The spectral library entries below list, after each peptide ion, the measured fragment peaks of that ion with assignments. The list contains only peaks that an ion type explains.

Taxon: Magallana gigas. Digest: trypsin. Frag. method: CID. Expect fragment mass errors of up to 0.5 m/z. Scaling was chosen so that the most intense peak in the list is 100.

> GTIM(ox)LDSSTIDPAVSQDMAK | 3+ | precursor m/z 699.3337
473.95 [100] y9^2
509.21 [9] b10-H2O^2
518.41 [7] b10^2
531.36 [28] y10^2
566.93 [7] b11-H2O^2
575.76 [6] b11^2
587.84 [7] y11^2
592.29 [21] y5
619.27 [9] a6
624.32 [8] b12^2
647.22 [24] b6
651.05 [11] b13-H2O^2
660.13 [15] b13^2
679.36 [71] y6
680.54 [17] y6 M+1
681.86 [20] y13^2
709.53 [11] b14^2
725.59 [14] y14^2
734.35 [13] b7
743.90 [6] b15-H2O^2
753.12 [8] b15^2
778.44 [21] y7
779.49 [6] y7 M+1
782.84 [5] y15^2
821.34 [7] b8
839.53 [8] y16^2
849.49 [11] y8
922.34 [8] b9
940.06 [14] b18^2
946.50 [51] y9
947.51 [10] y9 M+1
966.64 [11] b19-H2O^2
975.67 [17] b19^2
1035.40 [27] b10
1036.39 [7] b10 M+1
1061.48 [27] y10
1062.57 [12] y10 M+1
1150.49 [39] b11
1151.56 [8] b11 M+1
1318.64 [6] b13
Certainty: 0.99